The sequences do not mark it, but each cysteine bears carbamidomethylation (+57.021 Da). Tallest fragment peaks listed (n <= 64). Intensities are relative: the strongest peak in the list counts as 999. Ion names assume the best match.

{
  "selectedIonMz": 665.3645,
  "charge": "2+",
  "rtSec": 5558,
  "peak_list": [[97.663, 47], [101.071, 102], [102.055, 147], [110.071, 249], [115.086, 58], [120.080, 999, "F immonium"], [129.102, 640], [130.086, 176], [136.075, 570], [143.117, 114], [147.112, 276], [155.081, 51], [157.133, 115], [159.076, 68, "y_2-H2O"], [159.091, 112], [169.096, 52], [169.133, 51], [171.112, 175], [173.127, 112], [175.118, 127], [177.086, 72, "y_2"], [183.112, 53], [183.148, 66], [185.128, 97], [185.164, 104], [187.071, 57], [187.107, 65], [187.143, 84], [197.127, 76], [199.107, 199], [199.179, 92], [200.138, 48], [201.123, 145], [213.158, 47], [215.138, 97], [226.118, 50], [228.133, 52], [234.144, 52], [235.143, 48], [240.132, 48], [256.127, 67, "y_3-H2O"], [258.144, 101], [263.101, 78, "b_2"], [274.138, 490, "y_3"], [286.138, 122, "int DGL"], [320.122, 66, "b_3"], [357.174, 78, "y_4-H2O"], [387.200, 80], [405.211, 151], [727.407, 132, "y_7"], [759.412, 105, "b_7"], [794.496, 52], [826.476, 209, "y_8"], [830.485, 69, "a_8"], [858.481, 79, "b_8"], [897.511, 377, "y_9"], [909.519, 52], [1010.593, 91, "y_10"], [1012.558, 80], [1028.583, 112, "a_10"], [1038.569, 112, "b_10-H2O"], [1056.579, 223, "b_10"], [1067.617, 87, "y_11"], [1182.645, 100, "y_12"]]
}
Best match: FDGLAVRVPTPTG, 0.99
PTMs: none; Monoisotopic mass: 1328.7089 Da; Precursor error: +4.2 ppm

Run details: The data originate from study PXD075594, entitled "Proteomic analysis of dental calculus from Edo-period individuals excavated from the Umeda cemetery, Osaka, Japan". Sample details: organism: Homo sapiens; material: dental calculus (archaeological). Cleaved with trypsin. Acquisition: HCD on Q Exactive Plus.